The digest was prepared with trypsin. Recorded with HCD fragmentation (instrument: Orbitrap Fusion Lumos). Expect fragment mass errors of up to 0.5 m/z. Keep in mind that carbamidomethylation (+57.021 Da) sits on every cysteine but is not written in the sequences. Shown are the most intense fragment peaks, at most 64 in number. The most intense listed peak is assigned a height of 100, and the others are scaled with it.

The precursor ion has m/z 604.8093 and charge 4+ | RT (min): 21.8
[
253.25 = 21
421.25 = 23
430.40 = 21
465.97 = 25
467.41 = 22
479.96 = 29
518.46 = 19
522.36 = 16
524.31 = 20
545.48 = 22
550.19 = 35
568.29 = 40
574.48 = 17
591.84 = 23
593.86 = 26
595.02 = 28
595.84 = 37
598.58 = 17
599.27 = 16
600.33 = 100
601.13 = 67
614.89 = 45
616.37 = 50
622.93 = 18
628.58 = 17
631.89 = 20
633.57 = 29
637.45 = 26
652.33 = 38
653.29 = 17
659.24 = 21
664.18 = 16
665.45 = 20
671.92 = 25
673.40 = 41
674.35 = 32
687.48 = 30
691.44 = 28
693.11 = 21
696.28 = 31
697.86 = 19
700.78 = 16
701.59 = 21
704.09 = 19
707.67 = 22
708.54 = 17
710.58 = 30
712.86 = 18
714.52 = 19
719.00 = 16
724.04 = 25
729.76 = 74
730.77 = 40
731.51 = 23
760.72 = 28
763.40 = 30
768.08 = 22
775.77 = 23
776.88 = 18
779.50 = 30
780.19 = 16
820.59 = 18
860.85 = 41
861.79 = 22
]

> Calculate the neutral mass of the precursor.
Evaluating 4 × (m/z − 1.00728) gives 2415.208 Da.

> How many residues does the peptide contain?
Length: 21 residues.

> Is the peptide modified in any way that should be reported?
No, there is none to report.

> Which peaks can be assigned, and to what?
ion	m/z
y6	616.37
y7	763.40
y11^2	622.93
y12^2	673.40
y13^2	729.76
y14^2	779.50
y15^2	860.85
b2	253.25
b5	568.29
b6	696.28
b7^2	430.40
b8^2	479.96
b12^2	712.86
parent-H2O^4	600.33

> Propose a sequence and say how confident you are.
1. HDDVTKYVITHDKTFPDGVTK, probability 0.99

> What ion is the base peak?
The peak at m/z 600.33 is assigned to parent-H2O^4, which represents the whole peptide after loss of water.

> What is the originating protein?
Small ribosomal subunit protein eS6 (rps-6, Q9NEN6), residues 150 to 170.